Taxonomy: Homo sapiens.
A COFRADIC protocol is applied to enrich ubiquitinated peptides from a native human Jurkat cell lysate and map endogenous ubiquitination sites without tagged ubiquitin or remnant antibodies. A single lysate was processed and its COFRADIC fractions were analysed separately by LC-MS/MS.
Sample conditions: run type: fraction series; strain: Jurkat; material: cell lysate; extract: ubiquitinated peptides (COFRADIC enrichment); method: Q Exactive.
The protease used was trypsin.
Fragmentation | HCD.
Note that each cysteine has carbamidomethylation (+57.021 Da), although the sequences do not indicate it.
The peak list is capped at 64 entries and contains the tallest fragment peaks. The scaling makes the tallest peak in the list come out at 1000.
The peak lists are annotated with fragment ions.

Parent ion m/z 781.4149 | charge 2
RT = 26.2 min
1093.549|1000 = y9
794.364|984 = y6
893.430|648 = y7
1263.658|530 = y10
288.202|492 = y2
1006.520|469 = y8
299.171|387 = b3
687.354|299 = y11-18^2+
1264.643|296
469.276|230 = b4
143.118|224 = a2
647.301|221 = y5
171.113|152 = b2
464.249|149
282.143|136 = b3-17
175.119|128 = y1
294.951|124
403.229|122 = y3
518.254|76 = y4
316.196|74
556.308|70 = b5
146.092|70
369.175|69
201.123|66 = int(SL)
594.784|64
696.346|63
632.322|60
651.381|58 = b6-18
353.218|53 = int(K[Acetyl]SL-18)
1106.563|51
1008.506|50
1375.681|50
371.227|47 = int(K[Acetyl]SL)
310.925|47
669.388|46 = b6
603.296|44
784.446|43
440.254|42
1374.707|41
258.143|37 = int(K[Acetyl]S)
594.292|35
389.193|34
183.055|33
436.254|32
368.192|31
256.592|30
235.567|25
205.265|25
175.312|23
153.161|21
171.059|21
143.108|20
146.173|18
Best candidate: GLQK[Acetyl]SLVFEDDLR
Match probability: 99%
Close rivals: n/a
Modifications: acetylation on K4
Molecular formula: C69H112N18O23
Theoretical neutral mass: 1560.8148 Da
Cleavages seen: 11 of 12
Observed mass: 1560.815 Da
Residues whose order the peaks leave open: G1-L2